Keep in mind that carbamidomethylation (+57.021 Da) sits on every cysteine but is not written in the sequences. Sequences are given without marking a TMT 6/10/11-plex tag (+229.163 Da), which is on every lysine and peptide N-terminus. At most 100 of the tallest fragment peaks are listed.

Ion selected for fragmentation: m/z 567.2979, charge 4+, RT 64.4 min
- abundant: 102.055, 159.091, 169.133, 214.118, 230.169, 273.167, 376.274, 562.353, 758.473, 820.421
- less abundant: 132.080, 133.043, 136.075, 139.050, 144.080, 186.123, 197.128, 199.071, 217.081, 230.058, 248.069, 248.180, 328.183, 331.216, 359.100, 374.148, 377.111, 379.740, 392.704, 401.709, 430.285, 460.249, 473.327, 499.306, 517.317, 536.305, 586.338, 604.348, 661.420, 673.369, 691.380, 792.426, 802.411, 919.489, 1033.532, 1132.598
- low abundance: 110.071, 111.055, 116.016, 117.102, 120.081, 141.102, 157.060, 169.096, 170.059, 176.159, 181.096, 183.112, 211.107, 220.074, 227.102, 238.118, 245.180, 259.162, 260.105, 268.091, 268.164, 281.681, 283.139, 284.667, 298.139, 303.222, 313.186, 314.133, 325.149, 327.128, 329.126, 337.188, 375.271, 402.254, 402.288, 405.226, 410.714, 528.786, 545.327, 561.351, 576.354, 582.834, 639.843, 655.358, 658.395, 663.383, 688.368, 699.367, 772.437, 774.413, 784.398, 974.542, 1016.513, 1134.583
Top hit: TVSSSEVNVCSEPVWK
Conf.: 99%
Monoisotopic mass: 2265.1717 Da | Error: -4.0 ppm | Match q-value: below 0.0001 | Order not fixed by the main ion series: S11-E12
Interpreted peaks: 102.055 -> Imm-E | 133.043 -> Imm-C(cam) | 159.091 -> Imm-W | 169.133 -> internal PV-CO | 186.123 -> internal VN-CO | 197.128 -> internal PV | 199.071 -> internal SE-H2O | 214.118 -> internal VN | 217.081 -> internal SE | 220.074 -> internal CS-CO | 227.102 -> internal EP | 230.058 -> internal CS-H2O | 230.169 -> whole tag | 248.069 -> internal CS | 260.105 -> internal VC | 273.167 -> y2-NH3²⁺ | 281.681 -> y2²⁺ | 303.222 -> a1 | 313.186 -> internal VNV | 314.133 -> internal SEP | 331.216 -> b1 | 359.100 -> internal CSE-H2O | 374.148 -> internal NVC | 376.274 -> y1 | 377.111 -> internal CSE | 379.740 -> y4²⁺ | 402.288 -> a2 | 430.285 -> b2 | 499.306 -> b3-H2O | 517.317 -> b3 | 545.327 -> y2-NH3 | 562.353 -> y2 | 576.354 -> a4 | 586.338 -> b4-H2O | 604.348 -> b4 | 661.420 -> y3 | 663.383 -> a5 | 673.369 -> b5-H2O | 691.380 -> b5 | 758.473 -> y4 | 792.426 -> a6 | 802.411 -> b6-H2O | 820.421 -> b6 | 919.489 -> b7 | 974.542 -> y6 | 1016.513 -> b8-NH3 | 1033.532 -> b8 | 1132.598 -> b9 | 1134.583 -> y7

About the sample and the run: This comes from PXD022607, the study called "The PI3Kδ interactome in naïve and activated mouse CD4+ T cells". This sample is of Mus musculus origin. Recorded for this sample: material: CD4+ T cell blasts; extract: streptavidin affinity purification; mixed: p110δ-AviTag vs control pull-down, unstimulated vs TCR-stimulated. Digestion of the proteins employed trypsin. MS instrument: Q Exactive Plus | fragmentation: HCD.